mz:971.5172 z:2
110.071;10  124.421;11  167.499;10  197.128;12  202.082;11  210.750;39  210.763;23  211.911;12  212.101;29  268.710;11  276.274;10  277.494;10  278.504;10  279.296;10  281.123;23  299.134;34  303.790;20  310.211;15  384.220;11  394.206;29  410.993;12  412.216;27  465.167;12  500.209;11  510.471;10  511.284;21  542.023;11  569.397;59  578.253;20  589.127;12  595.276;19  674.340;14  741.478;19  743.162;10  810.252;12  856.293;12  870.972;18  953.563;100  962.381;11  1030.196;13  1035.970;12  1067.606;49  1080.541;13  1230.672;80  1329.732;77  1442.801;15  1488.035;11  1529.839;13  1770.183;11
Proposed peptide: SNPNSIVYNPDATPVLIK [99%]
Molecular formula: C87H140N22O28; Monoisotopic mass: 1941.0207 Da; Share of listed intensity explained: 60%; Precursor neutral mass: 1941.020 Da
Fragment annotation:
| m/z | ion |
|---|---|
| 569.397 | y5 |
| 741.478 | y7 |
| 953.563 | y9 |
| 1067.606 | y10 |
| 1230.672 | y11 |
| 1329.732 | y12 |
| 1442.801 | y13 |
| 1529.839 | y14 |
| 870.972 | y16^2 |
| 202.082 | b2 |
| 299.134 | b3 |
| 500.209 | b5 |
| 281.123 | b3-H2O |
| 595.276 | b6-H2O |
| 197.128 | PV internal |
| 212.101 | NP internal |
| 310.211 | PVL internal |
| 412.216 | PNSI internal |
| 511.284 | PNSIV internal |

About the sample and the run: The material is from Actinia fragacea. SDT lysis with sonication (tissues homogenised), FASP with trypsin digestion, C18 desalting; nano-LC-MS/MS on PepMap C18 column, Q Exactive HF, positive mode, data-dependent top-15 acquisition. Recorded for this sample: extract: SDT buffer protein extract, trypsin digest. Cleaved with trypsin. Spectra from Q Exactive HF, fragmentation method HCD.